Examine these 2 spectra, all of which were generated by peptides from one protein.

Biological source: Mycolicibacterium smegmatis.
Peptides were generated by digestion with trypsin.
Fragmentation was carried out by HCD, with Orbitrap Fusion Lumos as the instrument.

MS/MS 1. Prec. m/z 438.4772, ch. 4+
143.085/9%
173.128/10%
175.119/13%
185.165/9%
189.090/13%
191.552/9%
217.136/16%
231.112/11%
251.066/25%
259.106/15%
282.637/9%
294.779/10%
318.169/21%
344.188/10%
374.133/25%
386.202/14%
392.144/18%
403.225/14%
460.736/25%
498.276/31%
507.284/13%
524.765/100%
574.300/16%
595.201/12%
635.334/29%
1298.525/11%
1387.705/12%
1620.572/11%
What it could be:
1. EFDLVVGADGLHSHVR: 0.99
Peak labels:
y1+	175.119
y4+	498.276
y5+	635.334
y5++	318.169
y7++	403.225
y8++	460.736
y10++	524.765
y11++	574.300
b3+	392.144
b2-H2O+	259.106
b3-H2O+	374.133

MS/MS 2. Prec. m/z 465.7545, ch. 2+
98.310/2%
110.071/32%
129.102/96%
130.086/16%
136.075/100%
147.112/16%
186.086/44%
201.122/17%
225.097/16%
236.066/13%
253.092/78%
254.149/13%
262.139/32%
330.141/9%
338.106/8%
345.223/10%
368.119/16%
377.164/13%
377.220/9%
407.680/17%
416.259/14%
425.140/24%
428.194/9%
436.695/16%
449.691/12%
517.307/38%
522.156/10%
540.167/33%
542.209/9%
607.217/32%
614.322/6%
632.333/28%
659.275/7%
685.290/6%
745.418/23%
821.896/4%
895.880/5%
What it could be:
1. ANLDTAGIR: 0.99
Peak labels:
y3+	345.223
y4+	416.259
y5+	517.307
y6+	632.333
y7+	745.418
b2+	186.086
y6-H2O+	614.322

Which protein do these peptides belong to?
Monooxygenase (MSMEG_1980, A0QTV6).

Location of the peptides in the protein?
ANLDTAGIR (82-90), EFDLVVGADGLHSHVR (146-161).

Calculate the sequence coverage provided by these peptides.
Coverage 6% (25/391 residues).